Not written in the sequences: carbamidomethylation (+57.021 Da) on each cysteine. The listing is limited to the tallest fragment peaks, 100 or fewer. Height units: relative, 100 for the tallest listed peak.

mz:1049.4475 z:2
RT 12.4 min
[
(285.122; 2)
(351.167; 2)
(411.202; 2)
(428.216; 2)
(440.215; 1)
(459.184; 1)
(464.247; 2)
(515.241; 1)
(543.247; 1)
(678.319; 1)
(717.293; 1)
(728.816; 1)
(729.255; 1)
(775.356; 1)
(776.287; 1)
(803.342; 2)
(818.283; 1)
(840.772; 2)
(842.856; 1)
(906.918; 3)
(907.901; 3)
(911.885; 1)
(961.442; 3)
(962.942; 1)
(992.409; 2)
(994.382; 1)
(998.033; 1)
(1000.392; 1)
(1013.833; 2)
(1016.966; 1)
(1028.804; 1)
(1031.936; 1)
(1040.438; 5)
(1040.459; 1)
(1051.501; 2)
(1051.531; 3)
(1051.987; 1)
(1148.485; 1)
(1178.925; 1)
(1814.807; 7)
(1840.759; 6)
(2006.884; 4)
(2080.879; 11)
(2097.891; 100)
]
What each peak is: 351.167 is y(3) +GM[+15.9949]K, 464.247 is y(4) +L, 1840.759 is y(16), 803.342 is b(8), 1148.485 is b(11) +TDE, 911.885 is y(16)-H2O++, 428.216 is b(5)-H2O, 543.247 is b(6)-NH3, 775.356 is a(8), 1040.438 is precursor-H2O++
Assignment: ASVSTNQDTDENDQELGM[+15.9949]K, probability 90%
Elemental formula: C81H132N24O39S
Theoretical neutral mass: 2096.8804 Da
Precursor mass error: +0.0 ppm
Intensity explained: 12%
Backbone bonds with an ion: 5 of 18
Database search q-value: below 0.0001
Protein: 182 kDa tankyrase-1-binding protein (Tnks1bp1, P58871)
Precursor neutral mass: 2096.880 Da
Residues whose order the peaks leave open: A1-V3, S4-D8, T9-E11, N12-E15, G17-K19

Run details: Sample species: Mus musculus. Conditions of this sample: material: bone marrow myeloma cells; treatment: immunoprecipitation with anti-YBX1 antibody; extract: YBX1 immunoprecipitate, in-gel trypsin digest. Digested with trypsin. Spectra were acquired by CID fragmentation; the instrument was Q Exactive HF.